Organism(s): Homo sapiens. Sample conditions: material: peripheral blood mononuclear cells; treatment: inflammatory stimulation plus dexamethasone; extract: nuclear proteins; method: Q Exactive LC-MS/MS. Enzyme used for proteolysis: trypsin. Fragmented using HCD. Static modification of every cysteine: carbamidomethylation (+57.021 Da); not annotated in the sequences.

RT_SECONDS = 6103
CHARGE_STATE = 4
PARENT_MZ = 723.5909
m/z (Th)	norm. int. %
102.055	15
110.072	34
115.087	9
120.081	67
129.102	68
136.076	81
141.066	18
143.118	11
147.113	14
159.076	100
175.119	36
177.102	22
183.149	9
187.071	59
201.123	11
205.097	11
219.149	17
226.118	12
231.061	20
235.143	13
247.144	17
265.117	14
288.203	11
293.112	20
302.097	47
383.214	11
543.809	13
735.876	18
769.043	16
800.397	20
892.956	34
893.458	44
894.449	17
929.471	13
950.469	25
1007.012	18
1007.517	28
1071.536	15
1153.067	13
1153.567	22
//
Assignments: immonium E (102.055), immonium H (110.072), immonium Y (136.076), a2 (159.076), y1 (175.119), b2 (187.071), int. VT (201.123), int. DD (231.061), int. YE-CO (265.117), int. YE (293.112), b3 (302.097), y3 (383.214), y12++ (735.876), y19+++ (769.043), y13++ (800.397), y15++ (892.956), y15++ isotope (893.458), y16++ (950.469), y17++ (1007.012), y17++ isotope (1007.517), y18++ (1071.536), y19++ (1153.067), y19++ isotope (1153.567)
Plausible peptides:
* DADDAVYELDGKELCSERVTIEHAR 0.90
Mods: only the fixed ones
Monoisotopic mass: 2890.3403 Da
Precursor error: -2.0 ppm
Matched intensity: 67%
Bonds covered: 11 of 24
Protein match: Serine/arginine-rich splicing factor 5 (SRSF5, Q13243)
Position in protein: 49-73
Observed mass: 2890.334 Da